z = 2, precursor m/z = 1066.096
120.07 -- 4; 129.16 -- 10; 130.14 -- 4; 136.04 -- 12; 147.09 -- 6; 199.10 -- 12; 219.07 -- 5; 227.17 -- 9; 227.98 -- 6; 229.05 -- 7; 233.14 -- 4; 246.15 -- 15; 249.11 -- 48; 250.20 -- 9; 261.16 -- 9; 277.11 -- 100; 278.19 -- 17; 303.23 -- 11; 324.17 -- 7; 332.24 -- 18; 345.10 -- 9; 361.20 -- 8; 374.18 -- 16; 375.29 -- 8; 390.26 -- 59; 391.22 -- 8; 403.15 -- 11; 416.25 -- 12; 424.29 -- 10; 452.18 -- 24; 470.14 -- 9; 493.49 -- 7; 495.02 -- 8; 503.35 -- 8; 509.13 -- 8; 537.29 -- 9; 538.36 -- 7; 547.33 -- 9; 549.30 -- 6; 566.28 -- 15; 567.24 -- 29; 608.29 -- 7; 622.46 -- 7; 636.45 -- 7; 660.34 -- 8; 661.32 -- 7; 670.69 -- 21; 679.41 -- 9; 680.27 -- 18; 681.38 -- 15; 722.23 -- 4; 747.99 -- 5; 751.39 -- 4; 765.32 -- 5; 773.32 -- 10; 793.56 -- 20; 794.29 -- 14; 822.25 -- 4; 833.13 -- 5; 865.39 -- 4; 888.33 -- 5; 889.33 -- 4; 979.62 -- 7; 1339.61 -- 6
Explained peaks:
* 277.11 = b2
* 390.26 = b3
* 249.11 = a2
* 246.15 = y2
* 136.04 = imm Y
* 773.32 = y6
* 129.16 = y1-H2O
* 547.33 = y4
* 391.22 = b3 isotope
* 660.34 = y5
* 361.20 = y3
* 503.35 = b4
* 229.05 = y2-NH3
* 1339.61 = y11
* 147.09 = y1
* 888.33 = y7
* 120.07 = imm F
Proposed peptides:
1) LYILFAAPPEKDILWDVK (0.99)
Elemental formula: C105H159N21O26
Bond coverage: 11 of 17
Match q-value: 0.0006
Measured neutral mass: 2130.177 Da

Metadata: Proteins were cut into peptides with trypsin. Data acquired on Orbitrap Fusion Lumos. The fragment scans are low resolution (about ±0.5 m/z).